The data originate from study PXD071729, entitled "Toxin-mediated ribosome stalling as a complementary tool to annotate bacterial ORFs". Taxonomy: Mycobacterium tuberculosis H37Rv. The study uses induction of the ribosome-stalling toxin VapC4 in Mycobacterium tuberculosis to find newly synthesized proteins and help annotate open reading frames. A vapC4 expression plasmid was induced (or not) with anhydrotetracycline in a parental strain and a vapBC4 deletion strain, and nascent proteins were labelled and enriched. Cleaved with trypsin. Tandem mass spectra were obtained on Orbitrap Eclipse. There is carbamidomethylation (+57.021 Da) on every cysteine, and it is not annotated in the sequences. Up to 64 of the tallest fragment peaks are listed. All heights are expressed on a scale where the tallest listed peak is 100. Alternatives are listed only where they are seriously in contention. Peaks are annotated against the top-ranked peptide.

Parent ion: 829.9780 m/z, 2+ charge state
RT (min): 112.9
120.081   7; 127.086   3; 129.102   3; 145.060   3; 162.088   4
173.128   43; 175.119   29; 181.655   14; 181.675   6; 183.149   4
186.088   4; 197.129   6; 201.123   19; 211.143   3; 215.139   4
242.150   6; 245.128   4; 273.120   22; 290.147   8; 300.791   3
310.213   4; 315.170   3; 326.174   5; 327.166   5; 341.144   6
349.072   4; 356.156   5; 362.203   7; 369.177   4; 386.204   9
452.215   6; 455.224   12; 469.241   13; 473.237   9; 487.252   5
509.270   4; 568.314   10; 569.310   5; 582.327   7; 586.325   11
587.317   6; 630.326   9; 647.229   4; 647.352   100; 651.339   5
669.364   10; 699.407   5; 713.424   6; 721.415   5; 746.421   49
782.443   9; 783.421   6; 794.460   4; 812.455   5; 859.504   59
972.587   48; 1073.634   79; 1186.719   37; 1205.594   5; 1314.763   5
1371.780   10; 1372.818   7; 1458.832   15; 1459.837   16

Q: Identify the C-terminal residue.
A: Arginine [R].

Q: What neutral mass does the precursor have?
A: First m/z − 1.00728, then × 2: 1657.941 Da.

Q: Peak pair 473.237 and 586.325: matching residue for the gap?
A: Taking the difference yields 113.088, in agreement with leucine or isoleucine (L/I), residue mass 113.084.

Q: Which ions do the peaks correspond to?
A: 175.119 (y1) | 290.147 (y2) | 647.352 (y5) | 746.421 (y6) | 859.504 (y7) | 972.587 (y8) | 1073.634 (y9) | 1186.719 (y10) | 1314.763 (y11) | 1458.832 (y13) | 201.123 (b2) | 473.237 (b5) | 586.325 (b6) | 273.120 (y2-NH3) | 386.204 (y3-NH3) | 630.326 (y5-NH3) | 721.415 (y13-NH3^2) | 327.166 (b4-H2O) | 455.224 (b5-H2O) | 568.314 (b6-H2O) | 669.364 (b7-H2O) | 782.443 (b8-H2O) | 783.421 (b8-NH3) | 173.128 (a2) | 145.060 (internal SG) | 186.088 (internal GQ) | 197.129 (internal VP) | 215.139 (internal LT) | 242.150 (internal QL) | 245.128 (internal PF) | 310.213 (internal LVP) | 120.081 (imm(F)) | 1459.837 (y13 iso1)

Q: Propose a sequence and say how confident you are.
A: TVSGQLTLLVPFIDR (almost certain, 99%)

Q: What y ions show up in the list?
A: y1, y2, y5, y6, y7, y8, y9, y10, y11 and y13.